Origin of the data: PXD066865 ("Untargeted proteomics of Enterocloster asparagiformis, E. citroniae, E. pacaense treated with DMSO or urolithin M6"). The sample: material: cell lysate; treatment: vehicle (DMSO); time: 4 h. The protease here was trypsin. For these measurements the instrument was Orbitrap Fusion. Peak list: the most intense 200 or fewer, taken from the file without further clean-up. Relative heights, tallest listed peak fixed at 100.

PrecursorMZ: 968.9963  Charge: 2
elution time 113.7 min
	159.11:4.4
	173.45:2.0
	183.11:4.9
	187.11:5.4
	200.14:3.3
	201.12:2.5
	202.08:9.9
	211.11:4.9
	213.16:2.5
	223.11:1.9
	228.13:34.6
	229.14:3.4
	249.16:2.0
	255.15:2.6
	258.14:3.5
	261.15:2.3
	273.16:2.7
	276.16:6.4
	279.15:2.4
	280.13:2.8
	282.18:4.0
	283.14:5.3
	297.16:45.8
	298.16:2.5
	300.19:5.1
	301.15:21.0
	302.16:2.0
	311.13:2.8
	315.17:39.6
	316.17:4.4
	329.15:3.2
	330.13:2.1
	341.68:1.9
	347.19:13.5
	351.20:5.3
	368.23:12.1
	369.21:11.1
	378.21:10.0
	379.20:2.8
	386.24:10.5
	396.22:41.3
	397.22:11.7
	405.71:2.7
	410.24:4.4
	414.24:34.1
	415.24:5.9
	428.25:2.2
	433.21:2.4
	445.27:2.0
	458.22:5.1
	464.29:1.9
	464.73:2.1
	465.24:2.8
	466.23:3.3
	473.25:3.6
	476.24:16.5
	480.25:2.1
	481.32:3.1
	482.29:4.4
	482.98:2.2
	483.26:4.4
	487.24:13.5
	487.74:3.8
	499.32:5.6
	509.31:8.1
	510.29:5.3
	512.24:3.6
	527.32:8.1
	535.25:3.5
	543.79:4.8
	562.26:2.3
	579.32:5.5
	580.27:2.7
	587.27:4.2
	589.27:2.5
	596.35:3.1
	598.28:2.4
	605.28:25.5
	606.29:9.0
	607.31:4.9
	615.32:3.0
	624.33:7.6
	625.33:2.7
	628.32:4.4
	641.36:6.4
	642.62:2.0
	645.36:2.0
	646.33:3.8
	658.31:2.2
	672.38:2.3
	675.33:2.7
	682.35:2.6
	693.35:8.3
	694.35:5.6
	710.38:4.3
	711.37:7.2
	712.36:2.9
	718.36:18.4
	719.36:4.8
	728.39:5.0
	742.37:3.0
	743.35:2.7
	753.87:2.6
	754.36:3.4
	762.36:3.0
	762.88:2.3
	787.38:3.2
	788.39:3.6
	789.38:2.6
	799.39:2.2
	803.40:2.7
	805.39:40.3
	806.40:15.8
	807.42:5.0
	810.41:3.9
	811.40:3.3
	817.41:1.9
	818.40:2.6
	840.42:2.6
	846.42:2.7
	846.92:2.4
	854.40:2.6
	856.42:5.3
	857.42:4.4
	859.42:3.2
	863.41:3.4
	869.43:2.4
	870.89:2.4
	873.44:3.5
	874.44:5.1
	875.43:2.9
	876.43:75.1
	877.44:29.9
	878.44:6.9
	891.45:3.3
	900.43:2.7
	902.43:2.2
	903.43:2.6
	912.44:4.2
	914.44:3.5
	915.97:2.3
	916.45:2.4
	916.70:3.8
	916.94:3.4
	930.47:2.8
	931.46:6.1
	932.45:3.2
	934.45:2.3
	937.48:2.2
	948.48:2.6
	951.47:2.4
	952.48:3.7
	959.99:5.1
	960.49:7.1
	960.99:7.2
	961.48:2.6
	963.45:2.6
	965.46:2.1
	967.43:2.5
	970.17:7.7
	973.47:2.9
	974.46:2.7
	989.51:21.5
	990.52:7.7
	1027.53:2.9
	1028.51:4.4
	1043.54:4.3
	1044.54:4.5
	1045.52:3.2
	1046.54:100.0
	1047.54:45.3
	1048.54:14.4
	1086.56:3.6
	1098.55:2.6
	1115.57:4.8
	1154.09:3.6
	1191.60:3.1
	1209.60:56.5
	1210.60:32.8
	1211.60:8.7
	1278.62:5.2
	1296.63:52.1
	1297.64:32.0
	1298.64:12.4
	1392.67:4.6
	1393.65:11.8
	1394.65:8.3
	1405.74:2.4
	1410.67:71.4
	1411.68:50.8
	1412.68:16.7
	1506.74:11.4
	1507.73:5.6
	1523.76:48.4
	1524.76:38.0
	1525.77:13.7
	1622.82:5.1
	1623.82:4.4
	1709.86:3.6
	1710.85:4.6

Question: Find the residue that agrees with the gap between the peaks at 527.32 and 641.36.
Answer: The match is asparagine (N): gap 114.04, residue mass 114.04.

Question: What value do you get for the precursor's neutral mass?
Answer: 1935.978 Da. Working: subtract the proton mass 1.00728 from the m/z, then multiply by 2.

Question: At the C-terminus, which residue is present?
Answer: The residue is lysine (K).

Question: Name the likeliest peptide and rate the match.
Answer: INSVLNSYGIASIEEAEK, probability 98%

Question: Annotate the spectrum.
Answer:
y10	1046.54
y8	876.43
y13	1410.67
y11	1209.60
y12	1296.63
y13 isotope	1411.68
y14	1523.76
b3-H2O	297.16
y10 isotope	1047.54
b4-H2O	396.22
y7	805.39
b3	315.17
y14 isotope	1524.76
b2	228.13
b4	414.24
y11 isotope	1210.60
y12 isotope	1297.64
y8 isotope	877.44
y5	605.28
y9	989.51
int NSV	301.15
y6	718.36
y13 2nd isotope	1412.68
y4	476.24
y7 isotope	806.40
y10 2nd isotope	1048.54
y14 2nd isotope	1525.77
y3	347.19
y12 2nd isotope	1298.64
y13-NH3	1393.65
y14-NH3	1506.74
a4	386.24
int NS	202.08
y11 2nd isotope	1211.60
y13-NH3 isotope	1394.65
b5	527.32
b5-H2O	509.31
y9 isotope	990.52
b6-NH3	624.33
p-H2O++ 2nd isotope	960.99
b7-NH3	711.37
p-H2O++ isotope	960.49
y8 2nd isotope	878.44
y2	276.16
b6	641.36
b4 isotope	415.24
a5	499.32
y14-NH3 isotope	1507.73
int SV	187.11
int NSV-H2O	283.14
b5-NH3	510.29
y12-H2O	1278.62
b8-NH3	874.44
y4-H2O	458.22
y15	1622.82
int SVL	300.19
p-H2O++	959.99
b7	728.39
b2-NH3	211.11
int SI-H2O	183.11
y6 isotope	719.36
b11-NH3	1115.57
y13-H2O	1392.67
y16 isotope	1710.85
b10-NH3	1044.54
b3 isotope	316.17
y15 isotope	1623.82
int SV-CO	159.11
b7-H2O	710.38
y5-H2O	587.27
int SVL-H2O	282.18
y16	1709.86
b8-H2O	873.44
y2-H2O	258.14
b2 isotope	229.14
a2	200.14
y7-H2O	787.38
y11-H2O	1191.60
b8-NH3 isotope	875.43
b9-H2O	930.47
b6-NH3 isotope	625.33
y15-NH3++	803.40
y16-H2O++	846.42
y14-NH3++	753.87
b9	948.48
int VL	213.16
int SI	201.12
b3-H2O isotope	298.16
y16-H2O++ isotope	846.92
int EEA	330.13
int NSV isotope	302.16

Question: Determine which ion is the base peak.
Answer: The signal at m/z 1046.54 is annotated y10: the last 10 residues (GIASIEEAEK), charge 1+.